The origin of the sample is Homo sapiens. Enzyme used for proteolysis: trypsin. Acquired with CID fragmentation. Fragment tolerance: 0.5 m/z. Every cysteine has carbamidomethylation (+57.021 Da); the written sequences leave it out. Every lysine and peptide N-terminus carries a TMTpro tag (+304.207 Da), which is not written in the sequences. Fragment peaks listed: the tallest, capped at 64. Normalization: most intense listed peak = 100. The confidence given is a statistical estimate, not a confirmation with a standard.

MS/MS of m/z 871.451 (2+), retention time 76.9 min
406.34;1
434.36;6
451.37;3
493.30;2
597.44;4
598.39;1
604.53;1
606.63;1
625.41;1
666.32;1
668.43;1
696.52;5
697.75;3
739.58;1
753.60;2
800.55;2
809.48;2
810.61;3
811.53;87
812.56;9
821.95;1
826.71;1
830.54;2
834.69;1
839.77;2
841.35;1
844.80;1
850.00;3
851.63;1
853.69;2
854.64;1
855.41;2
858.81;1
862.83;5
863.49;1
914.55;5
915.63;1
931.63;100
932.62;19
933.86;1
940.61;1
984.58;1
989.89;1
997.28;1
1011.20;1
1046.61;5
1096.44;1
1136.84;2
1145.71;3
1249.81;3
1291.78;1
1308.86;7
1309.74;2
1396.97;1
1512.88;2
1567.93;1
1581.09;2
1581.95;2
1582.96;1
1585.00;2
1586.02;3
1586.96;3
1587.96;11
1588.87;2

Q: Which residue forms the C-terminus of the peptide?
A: Arginine, written R.

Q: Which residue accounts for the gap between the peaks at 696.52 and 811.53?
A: The gap comes to 115.01. The residue that fits is aspartate (D), residue mass 115.03.

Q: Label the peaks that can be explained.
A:
931.63	y8
811.53	b4
932.62	y8 13C
812.56	b4 13C
1308.86	y11
434.36	b1
914.55	y8-NH3
1046.61	y9
696.52	b3
597.44	b2
1145.71	y10
1249.81	b8
1309.74	y11 13C
915.63	y8-NH3 13C
598.39	b2 13C

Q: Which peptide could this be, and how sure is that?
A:
1. EYVDPNNIFGNR (prob. 99%)

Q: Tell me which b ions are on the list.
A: b1, b2, b3, b4 and b8.

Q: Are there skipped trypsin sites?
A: Missed cleavages: none.